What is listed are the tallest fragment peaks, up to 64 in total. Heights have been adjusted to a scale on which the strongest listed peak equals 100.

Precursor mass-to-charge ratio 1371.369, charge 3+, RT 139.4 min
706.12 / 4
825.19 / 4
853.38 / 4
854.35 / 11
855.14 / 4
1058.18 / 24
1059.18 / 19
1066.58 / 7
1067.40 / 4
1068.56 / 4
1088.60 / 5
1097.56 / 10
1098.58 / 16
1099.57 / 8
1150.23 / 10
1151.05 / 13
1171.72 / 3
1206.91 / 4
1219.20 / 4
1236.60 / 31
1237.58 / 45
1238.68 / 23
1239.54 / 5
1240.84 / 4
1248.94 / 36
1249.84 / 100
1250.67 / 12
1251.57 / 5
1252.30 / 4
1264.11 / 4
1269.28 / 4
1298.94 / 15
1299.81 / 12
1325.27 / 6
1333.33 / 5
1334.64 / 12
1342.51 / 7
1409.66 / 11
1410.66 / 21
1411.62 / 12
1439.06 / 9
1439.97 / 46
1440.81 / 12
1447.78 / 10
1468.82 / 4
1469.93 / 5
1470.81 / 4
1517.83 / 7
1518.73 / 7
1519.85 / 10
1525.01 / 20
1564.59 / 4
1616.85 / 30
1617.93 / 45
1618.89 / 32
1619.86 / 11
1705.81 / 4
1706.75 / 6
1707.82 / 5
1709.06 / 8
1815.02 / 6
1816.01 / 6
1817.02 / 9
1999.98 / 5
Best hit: (tmtpro)-ENSGSSSIGIPIAVPTPSPPTIGPAAPGSAPGSQYGTMTR - 90%
Mods: a TMTpro tag on the N-terminus
Calculated monoisotopic mass: 4111.0857 Da
Matched intensity: 29%
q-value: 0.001
Taxon: Homo sapiens
Order not fixed by the main ion series: E1-I8, G9-I10, P11-A13, P15-T16, P17-I22, G23-A26, P27-A30, P31-R40
Explained peaks:
- y10, 1097.56
- y14, 1409.66
- y18, 1705.81
- y18 2+, 853.38
- y26 2+, 1248.94
- y30 2+, 1439.06
- b8, 1066.58
- b10, 1236.60
- b13, 1517.83
- b14, 1616.85
- b16, 1815.02
- y12-H2O, 1237.58
- y21-NH3, 1999.98
- b8 13C, 1067.40
- y12-H2O 13C, 1238.68
- b13 13C, 1518.73
- b16 13C, 1816.01

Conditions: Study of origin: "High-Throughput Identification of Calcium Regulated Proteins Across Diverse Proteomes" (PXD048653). Species: Homo sapiens. Experimental condition: strain: HEK293T; material: cell lysate, soluble fraction after heating; treatment: thermal gradient 42-62 °C (PISA); fraction: 3. The proteins had been digested by trypsin. Fragment spectra were generated by CID and measured on Orbitrap Eclipse. Fragment m/z values are accurate only to about 0.5.